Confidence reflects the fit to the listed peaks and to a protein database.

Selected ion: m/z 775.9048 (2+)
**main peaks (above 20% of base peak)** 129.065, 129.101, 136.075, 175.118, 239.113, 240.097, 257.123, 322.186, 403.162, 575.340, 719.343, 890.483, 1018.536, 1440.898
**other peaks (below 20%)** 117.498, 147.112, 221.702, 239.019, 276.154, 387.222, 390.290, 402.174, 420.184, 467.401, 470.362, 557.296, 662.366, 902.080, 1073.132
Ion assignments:
mz,ion
147.112,y1
276.154,y2
575.340,y5
662.366,y6
890.483,y8
1018.536,y9
257.123,b2
420.184,b3
129.101,y1-H2O
239.113,b2-H2O
240.097,b2-NH3
402.174,b3-H2O
403.162,b3-NH3
387.222,internal-VSSL
136.075,immonium Y
Sequence: QQYIQEVSSLVEK (almost certain)
Modifications: none
Molecular formula: C68H111N17O24
Calculated monoisotopic mass: 1549.7988 Da
Bonds covered: 8 of 12
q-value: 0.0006
Protein: GTP pyrophosphokinase (relA, A0A0K2GGB9)
Protein's organism: Nitrospira moscoviensis

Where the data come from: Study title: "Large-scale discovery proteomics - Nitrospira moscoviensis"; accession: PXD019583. Sample from Nitrospira moscoviensis. Protein cleavage by trypsin. The experiment used Q Exactive as its mass spectrometer.